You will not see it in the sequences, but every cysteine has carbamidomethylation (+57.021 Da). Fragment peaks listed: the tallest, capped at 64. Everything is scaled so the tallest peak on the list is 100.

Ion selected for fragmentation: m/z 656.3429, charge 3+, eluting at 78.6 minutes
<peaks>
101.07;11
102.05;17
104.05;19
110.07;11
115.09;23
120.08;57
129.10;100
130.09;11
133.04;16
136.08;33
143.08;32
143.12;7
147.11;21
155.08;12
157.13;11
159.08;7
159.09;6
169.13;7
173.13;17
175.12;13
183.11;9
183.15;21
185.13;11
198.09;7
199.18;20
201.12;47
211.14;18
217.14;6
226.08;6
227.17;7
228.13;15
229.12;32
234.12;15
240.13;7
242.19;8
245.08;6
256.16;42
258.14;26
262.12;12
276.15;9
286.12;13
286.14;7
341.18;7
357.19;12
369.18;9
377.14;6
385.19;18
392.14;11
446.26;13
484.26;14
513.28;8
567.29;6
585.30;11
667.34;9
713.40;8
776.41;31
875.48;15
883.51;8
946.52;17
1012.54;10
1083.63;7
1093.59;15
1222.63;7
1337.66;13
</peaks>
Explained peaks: 147.11 is y(1) +K | 276.15 is y(2) +E | 446.26 is y(4) +GI | 776.41 is y(7) +SKD | 875.48 is y(8) +V | 946.52 is y(9) +A | 1093.59 is y(10) +F | 1222.63 is y(11) +E | 1337.66 is y(12) +D | 143.08 is b(2) +AA | 256.16 is b(3) +L | 129.10 is y(1)-18 | 130.09 is y(1)-17 | 258.14 is y(2)-18 | 115.09 is a(2) | 286.14 is int DGI | 377.14 is int NFD | 392.14 is int FDE | 102.05 is E immonium | 120.08 is F immonium
Ranking:
- AALLNFDEFAVSKDGIEK | 0.99
Modified residues: none
Molecular formula: C89H139N21O29
Explained intensity: 46%
Backbone bonds with an ion: 11 of 17
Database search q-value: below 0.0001
Source protein: FH1/FH2 domain-containing protein 1 (FHOD1, Q9Y613)
Residues: 718-735
Precursor neutral mass: 1966.007 Da

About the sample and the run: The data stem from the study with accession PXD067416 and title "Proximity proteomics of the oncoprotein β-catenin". Sample from Homo sapiens. Sample conditions: strain: HEK293T; material: cells, streptavidin pull-down of biotinylated proteins; treatment: biotin; dose: 500 µM biotin; time: 3 h biotin labelling; medium: DMEM with 10% fetal bovine serum. The proteins had been digested by trypsin. Acquisition: HCD on LTQ Orbitrap Velos.